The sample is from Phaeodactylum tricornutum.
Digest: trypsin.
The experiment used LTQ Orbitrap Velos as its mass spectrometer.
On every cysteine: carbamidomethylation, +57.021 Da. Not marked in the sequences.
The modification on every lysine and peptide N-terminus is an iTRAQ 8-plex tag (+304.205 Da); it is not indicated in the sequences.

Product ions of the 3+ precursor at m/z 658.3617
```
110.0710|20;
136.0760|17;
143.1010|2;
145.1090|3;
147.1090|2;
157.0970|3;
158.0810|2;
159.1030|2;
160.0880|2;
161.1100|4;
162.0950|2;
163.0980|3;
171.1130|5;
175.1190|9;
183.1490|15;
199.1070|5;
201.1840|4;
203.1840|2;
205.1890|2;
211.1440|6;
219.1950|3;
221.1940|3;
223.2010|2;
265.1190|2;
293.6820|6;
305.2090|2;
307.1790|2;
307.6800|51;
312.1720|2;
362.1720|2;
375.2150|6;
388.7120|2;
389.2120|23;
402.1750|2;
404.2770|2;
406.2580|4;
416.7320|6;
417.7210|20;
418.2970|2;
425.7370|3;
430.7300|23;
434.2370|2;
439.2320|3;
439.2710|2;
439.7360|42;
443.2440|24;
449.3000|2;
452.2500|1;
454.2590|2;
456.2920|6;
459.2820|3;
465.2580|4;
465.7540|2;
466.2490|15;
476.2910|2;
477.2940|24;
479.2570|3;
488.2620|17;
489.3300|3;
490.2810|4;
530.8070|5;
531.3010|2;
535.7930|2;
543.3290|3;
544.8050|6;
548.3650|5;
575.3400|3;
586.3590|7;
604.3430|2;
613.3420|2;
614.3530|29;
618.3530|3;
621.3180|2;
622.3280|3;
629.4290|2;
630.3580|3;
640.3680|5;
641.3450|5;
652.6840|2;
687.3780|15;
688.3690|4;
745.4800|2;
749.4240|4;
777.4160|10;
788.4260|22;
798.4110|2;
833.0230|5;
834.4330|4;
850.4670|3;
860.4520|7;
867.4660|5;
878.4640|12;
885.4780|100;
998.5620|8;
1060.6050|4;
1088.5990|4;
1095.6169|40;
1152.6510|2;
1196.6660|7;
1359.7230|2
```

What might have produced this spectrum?
TAHYTPLPTGSSPLAR - very strong

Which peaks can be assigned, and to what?
110.0710 = H immonium | 136.0760 = Y immonium | 171.1130 = internal TP-CO | 175.1190 = y1 | 183.1490 = internal PL-CO | 199.1070 = internal TP | 211.1440 = internal PL | 265.1190 = internal YT | 307.6800 = b3 2+ | 362.1720 = internal YTP | 389.2120 = b4 2+ | 402.1750 = internal HYT | 406.2580 = b1 | 430.7300 = b5-H2O 2+ | 434.2370 = y9-H2O 2+ | 439.2710 = y4-NH3 | 439.7360 = b5 2+ | 443.2440 = y9 2+ | 449.3000 = a2 | 456.2920 = y4 | 459.2820 = b2-H2O | 477.2940 = b2 | 479.2570 = b6-H2O 2+ | 488.2620 = b6 2+ | 535.7930 = b7-H2O 2+ | 543.3290 = y5 | 544.8050 = b7 2+ | 586.3590 = a3 | 614.3530 = b3 | 630.3580 = y6 | 652.6840 = prec-NH3 3+ | 687.3780 = y7 | 749.4240 = a4 | 777.4160 = b4 | 788.4260 = y8 | 850.4670 = a5 | 860.4520 = b5-H2O | 867.4660 = y9-H2O | 878.4640 = b5 | 885.4780 = y9 | 998.5620 = y10 | 1060.6050 = a7 | 1088.5990 = b7 | 1095.6169 = y11 | 1196.6660 = y12 | 1359.7230 = y13

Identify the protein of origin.
Uncharacterized protein (PHATRDRAFT_20773, B7G130), residues 56 to 71.